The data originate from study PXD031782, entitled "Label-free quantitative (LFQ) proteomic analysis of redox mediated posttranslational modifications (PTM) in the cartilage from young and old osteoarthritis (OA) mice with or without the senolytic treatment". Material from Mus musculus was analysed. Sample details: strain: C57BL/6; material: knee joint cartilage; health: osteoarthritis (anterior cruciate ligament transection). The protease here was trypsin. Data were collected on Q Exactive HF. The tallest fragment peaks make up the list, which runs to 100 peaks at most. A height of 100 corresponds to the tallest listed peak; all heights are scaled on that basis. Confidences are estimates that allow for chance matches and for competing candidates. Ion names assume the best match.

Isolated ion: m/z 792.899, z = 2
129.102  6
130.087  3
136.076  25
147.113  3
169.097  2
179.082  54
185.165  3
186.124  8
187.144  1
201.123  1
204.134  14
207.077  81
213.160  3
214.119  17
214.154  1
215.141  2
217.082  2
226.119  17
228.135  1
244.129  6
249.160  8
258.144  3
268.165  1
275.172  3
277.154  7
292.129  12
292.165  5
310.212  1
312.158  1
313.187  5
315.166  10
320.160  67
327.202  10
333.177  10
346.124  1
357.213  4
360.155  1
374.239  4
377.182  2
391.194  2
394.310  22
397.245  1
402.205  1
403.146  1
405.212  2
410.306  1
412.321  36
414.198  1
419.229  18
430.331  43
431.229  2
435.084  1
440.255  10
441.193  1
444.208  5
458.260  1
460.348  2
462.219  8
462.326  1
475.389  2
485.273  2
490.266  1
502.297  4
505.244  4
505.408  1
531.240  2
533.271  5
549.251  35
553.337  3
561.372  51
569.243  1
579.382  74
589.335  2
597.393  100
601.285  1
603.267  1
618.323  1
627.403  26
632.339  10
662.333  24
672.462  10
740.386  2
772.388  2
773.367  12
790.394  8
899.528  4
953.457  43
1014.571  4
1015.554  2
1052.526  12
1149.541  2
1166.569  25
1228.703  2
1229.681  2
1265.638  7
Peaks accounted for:
mz,ion
147.113,y1 +K
204.134,y2 +G
333.177,y3 +E
462.219,y4 +E
549.251,y5 +S
662.333,y6 +I
790.394,y7 +Q
953.457,y8 +Y
1052.526,y9 +V
1166.569,y10 +N
1265.638,y11 +V
207.077,b1 +[+43.0058]-Y
320.160,b2 +I
419.229,b3 +V
533.271,b4 +N
632.339,b5 +V
129.102,y1-H2O
130.087,y1-NH3
186.124,y2-H2O
315.166,y3-H2O
444.208,y4-H2O
531.240,y5-H2O
772.388,y7-H2O
773.367,y7-NH3
1149.541,y10-NH3
179.082,a1
292.165,a2
185.165,IV-CO internal
201.123,IS internal
213.160,IV internal
214.119,VN internal
217.082,SE internal
292.129,YQ internal
313.187,VNV internal
327.202,IVN internal
346.124,SEE internal
377.182,NVY internal
391.194,VYQ internal
403.146,SEEG internal
405.212,YQI internal
505.244,NVYQ internal
136.076,imm(Y)
Top candidate: [+43.0058]-YIVNVYQISEEGK (fairly high)
Modified residues: carbamylation on the N-terminus; Theoretical neutral mass: 1583.7831 Da; Explained intensity: 54%; Cleavages seen: 12 of 12; Species: Mus musculus; Measured neutral mass: 1583.783 Da